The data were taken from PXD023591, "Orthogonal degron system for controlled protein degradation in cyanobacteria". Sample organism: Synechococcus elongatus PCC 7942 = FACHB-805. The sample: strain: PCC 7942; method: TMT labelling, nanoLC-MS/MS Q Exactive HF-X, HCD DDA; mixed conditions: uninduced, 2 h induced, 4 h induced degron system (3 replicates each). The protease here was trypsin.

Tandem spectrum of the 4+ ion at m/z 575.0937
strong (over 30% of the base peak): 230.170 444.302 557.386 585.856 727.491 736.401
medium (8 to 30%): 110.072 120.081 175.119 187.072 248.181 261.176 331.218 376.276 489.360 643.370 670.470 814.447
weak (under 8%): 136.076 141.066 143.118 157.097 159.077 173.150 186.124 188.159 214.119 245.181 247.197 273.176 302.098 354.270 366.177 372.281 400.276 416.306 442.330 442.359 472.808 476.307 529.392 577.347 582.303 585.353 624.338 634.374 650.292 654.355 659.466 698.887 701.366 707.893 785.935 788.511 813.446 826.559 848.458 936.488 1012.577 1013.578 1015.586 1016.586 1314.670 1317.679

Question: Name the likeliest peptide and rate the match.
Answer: (tmt)-TLLLGVGEDPEREGLLK(tmt)
Estimated probability: 0.99

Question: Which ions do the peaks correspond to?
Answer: internal-GV 157.097, internal-GE-CO 159.077, internal-GE 187.072, internal-GVG 214.119, whole tag 230.170, y2(2+) 245.181, internal-GED 302.098, b1 331.218, y1 376.276, a2 416.306, b2 444.302, y6(2+) 472.808, y2 489.360, a3 529.392, b3 557.386, y8-NH3(2+) 577.347, y8(2+) 585.856, y9(2+) 643.370, y4 659.466, b4 670.470, y10-H2O(2+) 698.887, y10(2+) 707.893, b5 727.491, y11(2+) 736.401, y12(2+) 785.935, y5 788.511, y13(2+) 814.447, b6 826.559, b14(2+) 848.458

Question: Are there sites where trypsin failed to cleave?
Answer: 1 skipped, after R12.